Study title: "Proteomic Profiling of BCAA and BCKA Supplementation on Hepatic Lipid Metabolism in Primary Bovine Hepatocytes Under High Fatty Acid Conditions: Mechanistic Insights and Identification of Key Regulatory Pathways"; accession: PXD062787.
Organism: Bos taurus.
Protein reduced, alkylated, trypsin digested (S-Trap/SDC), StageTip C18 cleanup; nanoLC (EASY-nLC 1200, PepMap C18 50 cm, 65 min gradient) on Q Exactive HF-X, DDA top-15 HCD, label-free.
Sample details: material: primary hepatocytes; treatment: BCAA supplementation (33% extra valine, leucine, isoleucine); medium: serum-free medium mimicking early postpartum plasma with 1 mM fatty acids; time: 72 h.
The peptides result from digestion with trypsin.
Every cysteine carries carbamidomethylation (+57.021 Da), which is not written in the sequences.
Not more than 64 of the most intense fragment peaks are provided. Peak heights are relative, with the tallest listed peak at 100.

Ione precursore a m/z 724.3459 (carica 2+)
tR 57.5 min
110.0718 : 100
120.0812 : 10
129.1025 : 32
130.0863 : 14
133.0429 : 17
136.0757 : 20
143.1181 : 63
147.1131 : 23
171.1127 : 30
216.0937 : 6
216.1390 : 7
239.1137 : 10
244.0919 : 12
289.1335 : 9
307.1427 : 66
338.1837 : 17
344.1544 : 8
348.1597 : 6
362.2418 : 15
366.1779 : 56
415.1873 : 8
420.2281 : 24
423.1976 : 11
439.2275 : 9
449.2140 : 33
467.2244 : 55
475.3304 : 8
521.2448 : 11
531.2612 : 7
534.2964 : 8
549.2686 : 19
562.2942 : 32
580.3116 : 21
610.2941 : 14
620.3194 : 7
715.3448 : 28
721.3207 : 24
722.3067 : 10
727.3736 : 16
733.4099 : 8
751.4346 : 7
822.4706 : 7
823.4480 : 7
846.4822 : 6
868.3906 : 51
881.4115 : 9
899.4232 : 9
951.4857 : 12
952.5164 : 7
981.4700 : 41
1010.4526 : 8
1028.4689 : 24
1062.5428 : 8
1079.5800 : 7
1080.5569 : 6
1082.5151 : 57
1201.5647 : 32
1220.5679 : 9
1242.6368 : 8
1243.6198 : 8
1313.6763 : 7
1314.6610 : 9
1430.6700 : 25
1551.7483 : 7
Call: QGQDLNKDECLK, 85%
Elemental formula: C58H98N18O23S
Calculated monoisotopic mass: 1446.6773 Da
Backbone bonds with an ion: 3 of 11
Observed mass: 1446.677 Da
Order not shown by the fragments: Q1-D8, C10-L11
Peaks accounted for:
  129.1025 y1-H2O
  130.0863 y1-NH3
  133.0429 Imm-C(cam)
  147.1131 y1
  420.2281 y3
  531.2612 y4-H2O
  549.2686 y4
  715.3448 parent-H2O^2
  881.4115 b8-H2O
  899.4232 b8
  1010.4526 b9-H2O
  1028.4689 b9
Likely interfering peptide: GIVDQSQQAYQEAFEISKK, 3+, precursor 723.70. Ions: b2 171.1127, y3 362.2418, y6 751.4346, y7 822.4706, y9 1079.5800, y10 1242.6368, y11 1313.6763